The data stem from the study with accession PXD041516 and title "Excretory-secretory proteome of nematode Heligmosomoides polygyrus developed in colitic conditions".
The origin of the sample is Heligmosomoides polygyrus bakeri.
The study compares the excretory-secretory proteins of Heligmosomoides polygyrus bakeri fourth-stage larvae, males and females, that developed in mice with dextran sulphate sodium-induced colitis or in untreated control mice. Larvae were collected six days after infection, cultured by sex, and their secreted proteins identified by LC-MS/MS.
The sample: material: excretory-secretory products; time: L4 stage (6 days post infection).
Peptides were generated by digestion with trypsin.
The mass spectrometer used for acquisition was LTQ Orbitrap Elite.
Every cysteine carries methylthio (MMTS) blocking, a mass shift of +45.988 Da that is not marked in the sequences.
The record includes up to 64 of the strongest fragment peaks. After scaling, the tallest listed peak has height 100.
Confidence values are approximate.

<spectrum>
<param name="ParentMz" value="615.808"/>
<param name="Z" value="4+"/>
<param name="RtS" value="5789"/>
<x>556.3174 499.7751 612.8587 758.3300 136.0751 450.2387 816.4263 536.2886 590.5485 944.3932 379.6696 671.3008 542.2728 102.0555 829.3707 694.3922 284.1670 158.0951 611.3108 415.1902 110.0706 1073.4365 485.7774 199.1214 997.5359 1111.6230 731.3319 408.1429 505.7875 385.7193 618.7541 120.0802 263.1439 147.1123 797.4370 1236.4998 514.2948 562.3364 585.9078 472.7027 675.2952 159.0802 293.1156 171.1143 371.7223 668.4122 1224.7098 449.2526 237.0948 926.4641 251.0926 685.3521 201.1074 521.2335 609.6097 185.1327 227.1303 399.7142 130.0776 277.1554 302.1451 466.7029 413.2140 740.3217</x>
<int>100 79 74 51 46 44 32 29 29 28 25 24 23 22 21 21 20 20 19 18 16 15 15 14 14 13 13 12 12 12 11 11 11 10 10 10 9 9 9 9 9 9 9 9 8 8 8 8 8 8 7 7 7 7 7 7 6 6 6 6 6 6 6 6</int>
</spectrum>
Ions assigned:
b_10 2+: 556.32
b_9 2+: 499.78
b_11 2+: 612.86
y_6: 758.33
Y immonium: 136.08
b_8 2+: 450.24
b_14 2+: 816.43
y_20 4+: 590.55
y_8: 944.39
y_6 2+: 379.67
y_5: 671.30
E immonium: 102.06
y_7: 829.37
b_12 2+: 694.39
p-H2O 4+: 611.31
y_7 2+: 415.19
H immonium: 110.07
y_9: 1073.44
b_10: 1111.62
internal YED: 408.14
b_7 2+: 385.72
y_10 2+: 618.75
y_1: 147.11
y_10: 1236.50
y_8 2+: 472.70
y_11 2+: 675.30
internal YE: 293.12
a_2: 171.11
b_11: 1224.71
internal LY: 277.16
y_3: 413.21
y_6-H2O: 740.32
Candidate: TPAHLLHEVILYEDASEEEHK (near certain, 99%)
Mods: none | Formula: C109H166N28O37 | Matched intensity: 70% | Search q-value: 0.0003 | Protein: Glyco_trans_2-like domain-containing protein (HPBE_LOCUS19325, A0A183GB74) | Species: Heligmosomoides polygyrus | Neutral mass: 2459.203 Da